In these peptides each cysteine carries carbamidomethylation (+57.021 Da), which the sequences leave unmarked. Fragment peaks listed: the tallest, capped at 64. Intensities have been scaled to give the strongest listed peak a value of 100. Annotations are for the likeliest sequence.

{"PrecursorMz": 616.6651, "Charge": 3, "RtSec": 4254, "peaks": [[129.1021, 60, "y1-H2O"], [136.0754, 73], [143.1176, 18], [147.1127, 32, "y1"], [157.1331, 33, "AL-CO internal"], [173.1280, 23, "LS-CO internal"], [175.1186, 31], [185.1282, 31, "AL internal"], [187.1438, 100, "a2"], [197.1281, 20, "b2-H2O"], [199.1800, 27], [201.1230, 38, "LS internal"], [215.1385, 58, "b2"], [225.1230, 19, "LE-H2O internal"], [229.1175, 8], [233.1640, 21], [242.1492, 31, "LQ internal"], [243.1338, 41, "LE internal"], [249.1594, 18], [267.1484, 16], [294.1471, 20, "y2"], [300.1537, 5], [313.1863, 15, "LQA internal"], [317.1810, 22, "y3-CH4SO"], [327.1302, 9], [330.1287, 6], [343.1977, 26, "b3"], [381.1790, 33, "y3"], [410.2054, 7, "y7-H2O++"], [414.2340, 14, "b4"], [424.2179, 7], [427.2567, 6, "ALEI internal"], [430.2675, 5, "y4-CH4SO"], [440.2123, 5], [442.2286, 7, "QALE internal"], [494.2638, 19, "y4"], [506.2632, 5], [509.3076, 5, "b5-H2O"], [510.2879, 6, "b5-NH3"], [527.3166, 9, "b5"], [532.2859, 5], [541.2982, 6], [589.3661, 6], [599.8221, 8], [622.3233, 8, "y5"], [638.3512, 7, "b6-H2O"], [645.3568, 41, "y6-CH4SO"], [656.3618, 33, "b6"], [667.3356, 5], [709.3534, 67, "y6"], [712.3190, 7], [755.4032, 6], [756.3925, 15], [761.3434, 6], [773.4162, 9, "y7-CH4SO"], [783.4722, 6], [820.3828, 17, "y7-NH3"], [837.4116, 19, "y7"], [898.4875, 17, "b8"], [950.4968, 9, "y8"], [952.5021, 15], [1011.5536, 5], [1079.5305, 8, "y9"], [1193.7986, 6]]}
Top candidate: TLQALEIELQSQLSM[Oxidation]K
Conf.: confident
Runners-up: none found
Modified residues: oxidation on M15 | Formula: C79H138N20O28S | Calculated mass: 1846.9710 Da | Cleavages seen: 14 of 15 | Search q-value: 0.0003 | Neutral mass: 1846.973 Da | Residues whose order the peaks leave open: T1-L2

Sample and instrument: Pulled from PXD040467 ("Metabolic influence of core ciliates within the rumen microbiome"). The sample was prepared from Bos taurus. Genome-centric metaproteomics of rumen fluid from lactating dairy cows and goats fed a control hay/concentrate diet or a diet supplemented with corn oil and wheat starch, which lowers methane emission. The study asks what metabolic niches rumen ciliate protozoa occupy relative to bacteria and how diet shifts them; an independent bull feeding dataset was used for validation. Conditions of this sample: material: rumen fluid; extract: SDS lysate, in-gel tryptic digest. Protease used: trypsin. These spectra were measured on Q Exactive HF.